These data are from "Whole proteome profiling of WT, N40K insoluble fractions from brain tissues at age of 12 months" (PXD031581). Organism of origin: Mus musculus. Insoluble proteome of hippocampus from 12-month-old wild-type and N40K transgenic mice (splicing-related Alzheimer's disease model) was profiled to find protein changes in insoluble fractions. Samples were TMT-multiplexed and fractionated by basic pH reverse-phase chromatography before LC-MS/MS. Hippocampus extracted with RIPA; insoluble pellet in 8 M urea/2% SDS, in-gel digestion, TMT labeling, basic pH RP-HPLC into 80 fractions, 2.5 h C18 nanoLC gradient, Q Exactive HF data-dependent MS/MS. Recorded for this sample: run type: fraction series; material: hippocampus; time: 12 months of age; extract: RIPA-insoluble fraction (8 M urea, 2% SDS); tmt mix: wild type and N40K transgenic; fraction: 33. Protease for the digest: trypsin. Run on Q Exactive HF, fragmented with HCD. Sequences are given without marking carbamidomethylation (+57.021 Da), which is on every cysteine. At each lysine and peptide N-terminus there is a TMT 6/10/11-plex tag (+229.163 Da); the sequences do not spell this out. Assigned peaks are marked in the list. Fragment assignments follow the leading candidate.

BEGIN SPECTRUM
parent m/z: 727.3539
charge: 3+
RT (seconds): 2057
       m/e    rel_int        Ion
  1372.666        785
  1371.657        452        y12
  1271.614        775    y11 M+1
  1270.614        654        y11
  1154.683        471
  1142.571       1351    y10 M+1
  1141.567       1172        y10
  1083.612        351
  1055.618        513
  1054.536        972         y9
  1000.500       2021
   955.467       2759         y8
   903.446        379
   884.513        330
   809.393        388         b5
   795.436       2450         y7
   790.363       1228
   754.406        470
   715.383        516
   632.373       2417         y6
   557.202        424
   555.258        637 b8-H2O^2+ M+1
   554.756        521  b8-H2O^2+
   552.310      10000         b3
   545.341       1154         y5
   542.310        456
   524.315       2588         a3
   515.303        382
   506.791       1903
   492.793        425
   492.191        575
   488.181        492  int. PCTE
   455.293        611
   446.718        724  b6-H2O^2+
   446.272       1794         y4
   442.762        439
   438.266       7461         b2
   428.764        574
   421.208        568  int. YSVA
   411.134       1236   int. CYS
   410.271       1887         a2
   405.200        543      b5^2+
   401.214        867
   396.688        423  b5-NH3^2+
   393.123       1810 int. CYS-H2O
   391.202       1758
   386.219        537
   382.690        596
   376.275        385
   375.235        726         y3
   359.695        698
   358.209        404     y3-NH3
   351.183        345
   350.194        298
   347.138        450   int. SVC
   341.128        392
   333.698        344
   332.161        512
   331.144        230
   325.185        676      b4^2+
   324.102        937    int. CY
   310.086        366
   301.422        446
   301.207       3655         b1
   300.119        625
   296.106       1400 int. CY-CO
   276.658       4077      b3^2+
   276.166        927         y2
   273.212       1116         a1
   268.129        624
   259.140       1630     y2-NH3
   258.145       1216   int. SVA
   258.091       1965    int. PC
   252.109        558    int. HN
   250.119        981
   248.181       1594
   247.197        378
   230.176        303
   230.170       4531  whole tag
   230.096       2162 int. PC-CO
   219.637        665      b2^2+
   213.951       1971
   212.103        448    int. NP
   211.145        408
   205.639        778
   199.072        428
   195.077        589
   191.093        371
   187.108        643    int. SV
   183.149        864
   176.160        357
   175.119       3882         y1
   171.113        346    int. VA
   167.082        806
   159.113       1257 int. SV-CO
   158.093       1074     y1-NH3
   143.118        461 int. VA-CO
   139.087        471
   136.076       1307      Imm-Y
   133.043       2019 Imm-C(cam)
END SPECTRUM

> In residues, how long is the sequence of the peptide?
17 amino acid residues.

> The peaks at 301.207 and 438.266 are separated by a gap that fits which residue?
Gap: 137.059 | Match: histidine (H) | Residue mass: 137.059

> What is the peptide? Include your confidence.
- AHNPCTESVCYSVAVTR	99%
Another precursor seems to contribute: RQEQIQAVPIANCQAAR (3+, m/z 728.06): y7 790.363, b5 884.513, y8 903.446, y9 1000.500, b7 1083.612